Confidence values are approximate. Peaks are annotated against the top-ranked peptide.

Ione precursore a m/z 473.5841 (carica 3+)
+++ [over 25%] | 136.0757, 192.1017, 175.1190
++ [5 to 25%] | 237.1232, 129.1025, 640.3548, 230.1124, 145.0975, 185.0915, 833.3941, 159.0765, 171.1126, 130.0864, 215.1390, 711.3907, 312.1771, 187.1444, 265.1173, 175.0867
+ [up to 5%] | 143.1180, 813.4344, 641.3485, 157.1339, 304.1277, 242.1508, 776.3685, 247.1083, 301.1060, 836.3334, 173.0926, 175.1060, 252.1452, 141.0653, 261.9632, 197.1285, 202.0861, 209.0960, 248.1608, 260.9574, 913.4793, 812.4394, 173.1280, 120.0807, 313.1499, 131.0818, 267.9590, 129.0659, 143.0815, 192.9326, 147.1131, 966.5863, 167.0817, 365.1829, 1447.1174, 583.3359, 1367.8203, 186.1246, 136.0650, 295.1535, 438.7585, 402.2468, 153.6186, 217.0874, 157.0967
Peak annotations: 136.0757 [imm Y]; 175.1190 [y1]; 230.1124 [int TGA]; 237.1232 [a2]; 242.1508 [int GAI]; 247.1083 [b2-18]; 265.1173 [b2]; 295.1535 [y2-17]; 304.1277 [b3-18]; 312.1771 [y2]; 583.3359 [y5]; 640.3548 [y6]; 711.3907 [y7]; 812.4394 [y8]; 913.4793 [y9]
Possible peptides:
#1 YTGAITTAGGTIHR (confidence 99%)
Chemical formula: C61H99N19O20; Monoisotopic mass: 1417.7314 Da; Mass error: -0.6 ppm; Matched intensity: 42%; Backbone bonds with an ion: 8 of 13; Observed mass: 1417.730 Da; Order not fixed by the main ion series: Y1-T2, G3-I5, G10-I12

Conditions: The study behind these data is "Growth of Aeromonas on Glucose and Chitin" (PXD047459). Organisms in this study: Aeromonas bestiarum and Aeromonas rivuli. Experimental condition: strain: DSM 13956; material: culture supernatant (secretome); medium: M9 minimal medium with amorphous chitin 0.5 g/L. Digestion protease: trypsin. Spectra from Q Exactive HF, fragmentation method HCD.